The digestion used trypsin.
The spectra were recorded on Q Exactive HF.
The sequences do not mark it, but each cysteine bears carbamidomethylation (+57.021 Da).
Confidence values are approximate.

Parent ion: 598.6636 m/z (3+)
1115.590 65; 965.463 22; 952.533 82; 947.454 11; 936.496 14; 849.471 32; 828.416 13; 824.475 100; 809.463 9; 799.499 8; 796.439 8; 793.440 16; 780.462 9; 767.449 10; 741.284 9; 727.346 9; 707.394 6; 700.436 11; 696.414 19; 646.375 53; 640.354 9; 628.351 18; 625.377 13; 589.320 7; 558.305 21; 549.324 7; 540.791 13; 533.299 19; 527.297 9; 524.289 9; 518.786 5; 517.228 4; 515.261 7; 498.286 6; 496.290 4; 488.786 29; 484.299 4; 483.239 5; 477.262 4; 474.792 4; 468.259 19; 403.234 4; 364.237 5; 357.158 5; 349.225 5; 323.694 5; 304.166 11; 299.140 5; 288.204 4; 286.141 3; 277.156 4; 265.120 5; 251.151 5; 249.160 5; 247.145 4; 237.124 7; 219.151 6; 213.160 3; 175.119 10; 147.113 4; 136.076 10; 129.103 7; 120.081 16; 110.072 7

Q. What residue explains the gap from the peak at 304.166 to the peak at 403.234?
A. The gap equals 99.068 and corresponds to valine (V), which has a residue mass of 99.068.

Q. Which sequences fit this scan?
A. GVFVIYYQGAAHSLLR (confidence 99%)

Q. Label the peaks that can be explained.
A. immonium H (110.07), immonium F (120.08), a2 (129.10), immonium Y (136.08), y1 (175.12), VI internal (213.16), VF-CO internal (219.15), VF internal (247.15), IY-CO internal (249.16), IY internal (277.16), y2 (288.20), b3 (304.17), b4 (403.23), y9-NH3(2+) (468.26), y10(2+) (558.31), y5 (625.38), y6 (696.41), y7 (767.45), y8 (824.48), y9 (952.53), y10 (1115.59)

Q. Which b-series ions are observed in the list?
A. b3 and b4.

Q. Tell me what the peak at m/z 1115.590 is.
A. The signal at m/z 1115.590 is annotated y10: the last 10 residues (YQGAAHSLLR), charge 1+.